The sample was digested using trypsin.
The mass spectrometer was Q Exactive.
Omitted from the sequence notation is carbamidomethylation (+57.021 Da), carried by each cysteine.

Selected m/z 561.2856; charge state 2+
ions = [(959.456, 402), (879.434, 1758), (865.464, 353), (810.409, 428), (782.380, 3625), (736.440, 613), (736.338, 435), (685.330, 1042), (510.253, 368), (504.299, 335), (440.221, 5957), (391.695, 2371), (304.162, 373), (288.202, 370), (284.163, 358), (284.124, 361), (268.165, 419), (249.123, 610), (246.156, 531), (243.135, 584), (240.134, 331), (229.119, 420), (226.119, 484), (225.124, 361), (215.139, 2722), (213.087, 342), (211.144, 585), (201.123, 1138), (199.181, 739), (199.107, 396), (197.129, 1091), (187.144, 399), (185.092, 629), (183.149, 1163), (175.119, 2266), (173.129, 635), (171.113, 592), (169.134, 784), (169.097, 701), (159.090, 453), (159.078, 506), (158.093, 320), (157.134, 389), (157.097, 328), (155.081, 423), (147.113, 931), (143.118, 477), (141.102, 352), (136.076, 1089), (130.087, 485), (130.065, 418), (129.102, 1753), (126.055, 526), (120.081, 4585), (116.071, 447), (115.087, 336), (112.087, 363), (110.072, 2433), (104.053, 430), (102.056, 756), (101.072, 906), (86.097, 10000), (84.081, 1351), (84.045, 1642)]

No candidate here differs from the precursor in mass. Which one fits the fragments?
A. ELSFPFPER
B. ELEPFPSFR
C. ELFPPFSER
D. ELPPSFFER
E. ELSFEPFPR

D, sequence ELPPSFFER. Matched b and y ion counts: 5 for A, 4 for B, 5 for C, 8 for D and 4 for E.

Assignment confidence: near certain, 99%
Ions assigned:
mz,ion
175.119,y1 +R
304.162,y2 +E
685.330,y5 +SFF
782.380,y6 +P
391.695,y6++
879.434,y7 +P
440.221,y7++
243.135,b2 +EL
158.093,y1-NH3
225.124,b2-H2O
102.056,a1
215.139,a2
157.097,PS-CO internal
183.149,LP-CO internal
185.092,PS internal
211.144,LP internal
84.045,immonium E-H2O
86.097,immonium L/I
112.087,immonium R-NH3
120.081,immonium F